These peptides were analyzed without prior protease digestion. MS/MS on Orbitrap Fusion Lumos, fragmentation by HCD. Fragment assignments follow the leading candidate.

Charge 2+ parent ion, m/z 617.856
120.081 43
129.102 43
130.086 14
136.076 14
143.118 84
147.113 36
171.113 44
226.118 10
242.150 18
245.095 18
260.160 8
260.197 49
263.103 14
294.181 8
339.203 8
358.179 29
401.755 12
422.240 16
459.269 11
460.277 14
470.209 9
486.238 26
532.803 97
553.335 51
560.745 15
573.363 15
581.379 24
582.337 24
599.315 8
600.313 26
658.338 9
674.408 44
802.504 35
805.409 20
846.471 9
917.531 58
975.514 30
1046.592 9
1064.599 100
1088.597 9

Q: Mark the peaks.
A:
120.081  imm(F)
129.102  y1-H2O
130.086  y1-NH3
143.118  a2
147.113  y1
171.113  b2
260.197  y2
263.103  int FD
401.755  y7++
459.269  y8++
460.277  y4
532.803  y9++
573.363  y5
582.337  y10++
674.408  y6
802.504  y7
846.471  b8
917.531  y8
975.514  b9
1046.592  y9-H2O
1064.599  y9
1088.597  b10

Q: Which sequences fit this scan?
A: AVFDKTLAELK
Confidence: almost certain

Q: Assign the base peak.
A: The identity of the m/z 1064.599 peak is y9: the last 9 residues (FDKTLAELK), charge 1+.

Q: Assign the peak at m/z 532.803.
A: Assignment for m/z 532.803: y9++, i.e. the last 9 residues (FDKTLAELK), charge 2+.

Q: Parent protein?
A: Activating transcription factor 7-interacting protein 1 (ATF7IP, Q6VMQ6), residues 613 to 623.

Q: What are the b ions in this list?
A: b2, b8, b9 and b10.